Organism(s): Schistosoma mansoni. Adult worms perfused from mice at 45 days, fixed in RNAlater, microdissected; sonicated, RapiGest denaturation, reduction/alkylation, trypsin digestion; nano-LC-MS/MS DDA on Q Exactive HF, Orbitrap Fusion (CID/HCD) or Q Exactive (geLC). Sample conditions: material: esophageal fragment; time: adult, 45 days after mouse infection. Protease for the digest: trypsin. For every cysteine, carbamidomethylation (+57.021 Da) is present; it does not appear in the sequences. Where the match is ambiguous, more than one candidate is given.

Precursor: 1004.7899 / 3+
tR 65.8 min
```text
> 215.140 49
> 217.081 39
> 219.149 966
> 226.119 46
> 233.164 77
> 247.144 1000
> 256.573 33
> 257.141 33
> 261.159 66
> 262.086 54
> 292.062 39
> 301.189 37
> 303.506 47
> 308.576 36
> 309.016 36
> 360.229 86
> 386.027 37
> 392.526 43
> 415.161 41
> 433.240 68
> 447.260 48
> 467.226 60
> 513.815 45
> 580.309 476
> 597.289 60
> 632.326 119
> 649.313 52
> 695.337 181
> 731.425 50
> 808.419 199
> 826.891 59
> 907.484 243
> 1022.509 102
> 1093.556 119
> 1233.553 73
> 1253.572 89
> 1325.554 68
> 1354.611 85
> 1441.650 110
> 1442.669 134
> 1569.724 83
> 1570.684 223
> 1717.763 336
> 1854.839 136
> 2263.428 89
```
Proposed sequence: VFISSSYDASTHFESTCADVLDLYER (prob. 0.99)
PTMs: only the fixed ones
Elemental formula: C132H194N32O47S
Calculated monoisotopic mass: 3011.3495 Da
Precursor error: -0.5 ppm
Share of listed intensity explained: 80%
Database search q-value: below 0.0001
Residues the ladder does not order: V1-F2, S5-T11, Y24-R26
Peak annotations:
* 467.226 = y(3)
* 580.309 = y(4)
* 695.337 = y(5)
* 808.419 = y(6)
* 907.484 = y(7)
* 1022.509 = y(8)
* 1093.556 = y(9)
* 1253.572 = y(10)
* 1354.611 = y(11)
* 1441.650 = y(12)
* 1570.684 = y(13)
* 1717.763 = y(14)
* 1854.839 = y(15)
* 247.144 = b(2)
* 360.229 = b(3)
* 447.260 = b(4)
* 1442.669 = b(13)
* 219.149 = a(2)
* 217.081 = int ES
* 233.164 = int FI-CO
* 261.159 = int FI
* 262.086 = int TC